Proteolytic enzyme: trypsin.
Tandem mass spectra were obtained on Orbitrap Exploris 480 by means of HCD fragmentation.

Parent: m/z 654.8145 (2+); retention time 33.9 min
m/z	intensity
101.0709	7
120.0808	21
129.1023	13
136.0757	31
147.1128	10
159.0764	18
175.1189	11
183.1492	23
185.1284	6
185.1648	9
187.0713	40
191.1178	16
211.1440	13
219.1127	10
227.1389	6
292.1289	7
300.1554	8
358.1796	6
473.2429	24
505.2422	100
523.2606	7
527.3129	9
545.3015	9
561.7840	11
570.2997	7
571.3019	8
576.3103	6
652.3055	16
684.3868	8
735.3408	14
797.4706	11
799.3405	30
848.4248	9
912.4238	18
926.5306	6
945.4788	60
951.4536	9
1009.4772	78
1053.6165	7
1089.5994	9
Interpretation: DALPLM[+15.9949]ENAYR
How sure: 99%
Lower-ranked matches: none in contention
Error: -2.7 ppm | Cleavages seen: 7 of 10 | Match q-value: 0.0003 | Measured neutral mass: 1307.614 Da
Assignments:
101.0709	7	n/a
120.0808	21	n/a
129.1023	13	n/a
136.0757	31	Y immonium
147.1128	10	n/a
159.0764	18	a2
175.1189	11	y1
183.1492	23	int. LP-28
185.1284	6	int. AL
185.1648	9	n/a
187.0713	40	b2
191.1178	16	n/a
211.1440	13	int. LP
219.1127	10	n/a
227.1389	6	n/a
292.1289	7	n/a
300.1554	8	b3
358.1796	6	int. PLM[+15.9949]
473.2429	24	y8-64^2
505.2422	100	y8^2
523.2606	7	y4
527.3129	9	n/a
545.3015	9	n/a
561.7840	11	y9^2
570.2997	7	n/a
571.3019	8	n/a
576.3103	6	n/a
652.3055	16	y5
684.3868	8	n/a
735.3408	14	y6-64
797.4706	11	n/a
799.3405	30	y6
848.4248	9	y7-64
912.4238	18	y7
926.5306	6	n/a
945.4788	60	y8-64
951.4536	9	n/a
1009.4772	78	y8
1053.6165	7	n/a
1089.5994	9	n/a